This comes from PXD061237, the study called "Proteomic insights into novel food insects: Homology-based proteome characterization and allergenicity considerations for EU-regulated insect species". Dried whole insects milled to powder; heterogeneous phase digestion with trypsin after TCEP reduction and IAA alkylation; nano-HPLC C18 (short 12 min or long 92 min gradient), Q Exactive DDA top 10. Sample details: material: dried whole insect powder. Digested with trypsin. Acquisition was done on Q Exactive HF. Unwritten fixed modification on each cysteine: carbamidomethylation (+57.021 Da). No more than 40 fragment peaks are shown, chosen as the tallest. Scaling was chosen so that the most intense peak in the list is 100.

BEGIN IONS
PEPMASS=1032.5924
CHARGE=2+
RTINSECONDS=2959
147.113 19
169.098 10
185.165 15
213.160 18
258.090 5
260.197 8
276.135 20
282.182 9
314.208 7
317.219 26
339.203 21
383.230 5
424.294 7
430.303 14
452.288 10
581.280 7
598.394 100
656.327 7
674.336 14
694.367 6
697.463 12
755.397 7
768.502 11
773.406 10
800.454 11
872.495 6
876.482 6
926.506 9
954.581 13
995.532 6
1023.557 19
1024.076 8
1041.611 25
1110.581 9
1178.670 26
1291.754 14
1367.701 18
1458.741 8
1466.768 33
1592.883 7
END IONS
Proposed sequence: VLTSASDVLHSWAVPALGIK (high)
Modified residues: none | Monoisotopic mass: 2063.1415 Da | Mass error: +13.9 ppm | Explained intensity: 86% | Bond coverage: 15 of 19 | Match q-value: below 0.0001
Peak assignments: 598.394 -> y6; 1466.768 -> b14; 1178.670 -> y11; 317.219 -> y3; 1041.611 -> y10; 339.203 -> internal-AVPA; 147.113 -> y1; 1023.557 -> b10; 213.160 -> b2; 1367.701 -> b13; 185.165 -> a2; 674.336 -> b7; 430.303 -> y4; 1291.754 -> y12; 954.581 -> y9; 697.463 -> y7; 768.502 -> y8; 773.406 -> b8; 452.288 -> internal-PALGI; 169.098 -> internal-PA; 1110.581 -> b11; 926.506 -> y18^2; 282.182 -> internal-PAL; 1024.076 -> p-17^2; 260.197 -> y2; 755.397 -> b8-18; 1592.883 -> y15; 656.327 -> b7-18; 314.208 -> b3; 383.230 -> b4-18